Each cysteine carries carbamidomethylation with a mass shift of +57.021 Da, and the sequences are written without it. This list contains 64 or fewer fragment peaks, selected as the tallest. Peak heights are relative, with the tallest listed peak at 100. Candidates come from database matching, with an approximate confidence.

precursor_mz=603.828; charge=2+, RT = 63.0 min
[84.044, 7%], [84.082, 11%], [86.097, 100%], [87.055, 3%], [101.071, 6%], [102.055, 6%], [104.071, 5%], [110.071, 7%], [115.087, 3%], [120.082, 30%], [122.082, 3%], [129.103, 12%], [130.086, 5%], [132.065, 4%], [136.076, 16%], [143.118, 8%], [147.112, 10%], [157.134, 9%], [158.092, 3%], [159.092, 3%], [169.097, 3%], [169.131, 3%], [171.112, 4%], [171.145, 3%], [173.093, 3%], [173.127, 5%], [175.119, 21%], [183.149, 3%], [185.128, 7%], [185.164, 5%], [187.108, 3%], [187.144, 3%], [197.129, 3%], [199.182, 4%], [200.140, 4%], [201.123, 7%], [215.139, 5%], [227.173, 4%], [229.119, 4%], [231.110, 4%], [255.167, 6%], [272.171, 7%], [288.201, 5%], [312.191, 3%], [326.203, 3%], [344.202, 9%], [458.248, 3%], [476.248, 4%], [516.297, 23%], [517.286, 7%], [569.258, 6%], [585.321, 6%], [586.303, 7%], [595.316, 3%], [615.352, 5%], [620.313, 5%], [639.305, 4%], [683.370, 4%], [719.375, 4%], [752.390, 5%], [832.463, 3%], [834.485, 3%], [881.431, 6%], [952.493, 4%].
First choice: [Acetyl]-VLAELYVSDR [0.99]
Chemical formula: C54H87N13O18
Explained intensity: 38%
Backbone bonds with an ion: 6 of 9
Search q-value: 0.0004
From protein: Asparagine--tRNA ligase, cytoplasmic (NARS1, O43776)
Taxon: Homo sapiens
Neutral mass: 1205.641 Da
Order taken from the database: V1-L2, V7-D9
Matched peaks:
ion	m/z
imm(E-H2O)	84.044
imm(L/I)	86.097
imm(E)	102.055
imm(Y)	136.076
y1-NH3	158.092
y1	175.119
a2	227.173
b2	255.167
b3	326.203
y4	476.248
p-NH3²⁺	595.316
y5	639.305
y6	752.390
y7	881.431

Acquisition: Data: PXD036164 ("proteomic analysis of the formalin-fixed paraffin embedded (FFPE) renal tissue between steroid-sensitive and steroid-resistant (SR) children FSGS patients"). Sample source (organism): Homo sapiens. FFPE sections deparaffinized (xylene, ethanol series), lysed/reduced/alkylated at 99°C, trypsin digested, C18 desalted; EASY-nLC 1200 C18 75 min gradient on Q Exactive HF-X, DDA, HCD. Sample details: material: kidney biopsy, formalin-fixed paraffin-embedded; clinical group: focal segmental glomerulosclerosis (children). Cleaved with trypsin. For these spectra the fragmentation method was HCD.